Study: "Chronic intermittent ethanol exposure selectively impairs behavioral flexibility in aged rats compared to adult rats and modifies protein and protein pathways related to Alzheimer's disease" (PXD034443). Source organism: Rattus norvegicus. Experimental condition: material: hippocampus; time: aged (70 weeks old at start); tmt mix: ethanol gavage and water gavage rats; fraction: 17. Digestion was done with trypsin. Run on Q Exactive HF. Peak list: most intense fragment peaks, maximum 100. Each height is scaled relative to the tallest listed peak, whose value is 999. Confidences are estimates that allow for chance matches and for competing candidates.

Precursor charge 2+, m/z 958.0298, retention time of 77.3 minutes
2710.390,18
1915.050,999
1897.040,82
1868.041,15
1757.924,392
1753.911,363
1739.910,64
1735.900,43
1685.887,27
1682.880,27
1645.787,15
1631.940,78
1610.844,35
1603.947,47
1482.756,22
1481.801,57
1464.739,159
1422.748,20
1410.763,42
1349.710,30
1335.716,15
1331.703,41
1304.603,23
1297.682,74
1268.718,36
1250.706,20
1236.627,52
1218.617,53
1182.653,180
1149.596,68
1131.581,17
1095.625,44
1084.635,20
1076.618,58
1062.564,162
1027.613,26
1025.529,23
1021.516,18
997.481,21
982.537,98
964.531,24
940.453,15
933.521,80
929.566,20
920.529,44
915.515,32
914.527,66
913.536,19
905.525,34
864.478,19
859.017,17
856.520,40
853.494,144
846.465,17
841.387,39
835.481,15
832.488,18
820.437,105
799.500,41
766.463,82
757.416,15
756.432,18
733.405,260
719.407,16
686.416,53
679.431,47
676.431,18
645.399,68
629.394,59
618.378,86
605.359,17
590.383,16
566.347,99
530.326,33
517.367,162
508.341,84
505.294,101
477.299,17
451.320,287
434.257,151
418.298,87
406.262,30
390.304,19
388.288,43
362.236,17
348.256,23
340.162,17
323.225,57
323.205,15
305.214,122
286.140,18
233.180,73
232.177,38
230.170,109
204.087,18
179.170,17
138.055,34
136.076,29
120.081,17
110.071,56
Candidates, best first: {"[+304.2071]-EALDSLESSLDK[+304.2071]": "99%"}
Modified residues: a TMTpro tag on the N-terminus and a TMTpro tag on K12
Theoretical neutral mass: 1914.0443 Da
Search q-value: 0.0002
Measured neutral mass: 1914.045 Da
Order taken from the database: none
Fragment matches:
305.214: cleaved tag
406.262: a1
434.257: b1
451.320: y1
477.299: a2
505.294: b2
566.347: y2
590.383: a3
618.378: b3
679.431: y3
733.405: b4
766.463: y4
820.437: b5
835.481: y5-H2O
853.494: y5
905.525: a6
915.515: b6-H2O
933.521: b6
964.531: y6-H2O
982.537: y6
1062.564: b7
1095.625: y7
1131.581: b8-H2O
1149.596: b8
1182.653: y8
1218.617: b9-H2O
1236.627: b9
1297.682: y9
1331.703: b10-H2O
1349.710: b10
1410.763: y10
1464.739: b11
1481.801: y11
1915.050: p